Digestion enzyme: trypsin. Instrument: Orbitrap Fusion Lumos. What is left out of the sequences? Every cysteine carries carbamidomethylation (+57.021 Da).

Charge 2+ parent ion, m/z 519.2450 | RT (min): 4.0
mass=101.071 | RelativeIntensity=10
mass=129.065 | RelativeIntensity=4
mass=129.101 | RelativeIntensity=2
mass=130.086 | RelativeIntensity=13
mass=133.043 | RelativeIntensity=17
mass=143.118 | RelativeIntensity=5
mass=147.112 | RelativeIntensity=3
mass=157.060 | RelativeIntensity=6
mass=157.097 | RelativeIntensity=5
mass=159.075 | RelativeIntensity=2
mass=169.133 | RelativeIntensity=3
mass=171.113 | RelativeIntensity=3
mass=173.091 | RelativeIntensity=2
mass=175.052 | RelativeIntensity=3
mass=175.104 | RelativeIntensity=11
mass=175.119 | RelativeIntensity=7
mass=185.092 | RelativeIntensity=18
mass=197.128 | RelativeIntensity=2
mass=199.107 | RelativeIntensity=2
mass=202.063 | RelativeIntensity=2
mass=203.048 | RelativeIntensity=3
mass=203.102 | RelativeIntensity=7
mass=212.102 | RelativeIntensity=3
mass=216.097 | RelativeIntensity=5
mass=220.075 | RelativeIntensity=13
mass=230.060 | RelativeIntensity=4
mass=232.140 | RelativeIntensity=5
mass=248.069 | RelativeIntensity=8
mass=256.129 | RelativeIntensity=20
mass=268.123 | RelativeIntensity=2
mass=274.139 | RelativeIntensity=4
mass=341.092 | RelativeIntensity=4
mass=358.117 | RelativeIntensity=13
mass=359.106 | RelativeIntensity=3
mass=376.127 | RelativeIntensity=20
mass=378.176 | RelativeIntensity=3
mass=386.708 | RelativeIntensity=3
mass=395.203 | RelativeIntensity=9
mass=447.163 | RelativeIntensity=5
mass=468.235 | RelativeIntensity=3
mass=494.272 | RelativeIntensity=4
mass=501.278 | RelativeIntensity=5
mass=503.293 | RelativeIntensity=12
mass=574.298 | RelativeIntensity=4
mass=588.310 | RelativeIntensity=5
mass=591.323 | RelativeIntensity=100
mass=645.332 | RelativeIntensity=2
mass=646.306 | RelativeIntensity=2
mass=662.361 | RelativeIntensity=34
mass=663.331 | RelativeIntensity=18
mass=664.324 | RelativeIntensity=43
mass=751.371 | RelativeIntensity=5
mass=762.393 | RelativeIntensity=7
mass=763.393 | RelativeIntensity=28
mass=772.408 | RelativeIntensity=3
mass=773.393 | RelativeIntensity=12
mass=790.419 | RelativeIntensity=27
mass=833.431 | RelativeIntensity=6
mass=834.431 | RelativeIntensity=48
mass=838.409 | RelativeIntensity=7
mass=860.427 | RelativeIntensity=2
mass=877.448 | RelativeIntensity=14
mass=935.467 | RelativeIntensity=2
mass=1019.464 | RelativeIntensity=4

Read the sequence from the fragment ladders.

Precursor record: m/z 519.2450 | charge 2+ | neutral mass 1036.475 Da.

Stepping through the y ions from the C-terminus, beginning from water plus a proton (19.018):
y1 175.119: +156.101 = R
y2 232.140: +57.021 = G
y3 395.203: +163.063 = Y
y4 494.272: +99.069 = V
y5 591.323: +97.051 = P
y6 662.361: +71.038 = A
y7 790.419: +128.058 = Q
y8 877.448: +87.029 = S
Spacing between the final y ion and MH+: 160.03 = C(+57.02)

b series from the N-terminal end, starting value H+ (1.007):
b2 248.069: +247.062 = a gap that fits C(+57.02) + S (order open)
b3 376.127: +128.058 = Q
b4 447.163: +71.036 = A

It matches CSQAPVYGR, which is 1036.476 Da by calculation.

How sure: very strong, 99%
Ion assignments: immonium Q (101.071), a1 (133.043), int PV-CO (169.133), y1 (175.119), int PV (197.128), int SQ (216.097), a2 (220.075), b2-H2O (230.060), y2 (232.140), b2 (248.069), b3-H2O (358.117), b3 (376.127), y3-NH3 (378.176), y3 (395.203), b4 (447.163), y4 (494.272), y5-NH3 (574.298), y5 (591.323), y6-NH3 (645.332), y6 (662.361), y7-NH3 (773.393), y7 (790.419), y8-NH3 (860.427), y8 (877.448)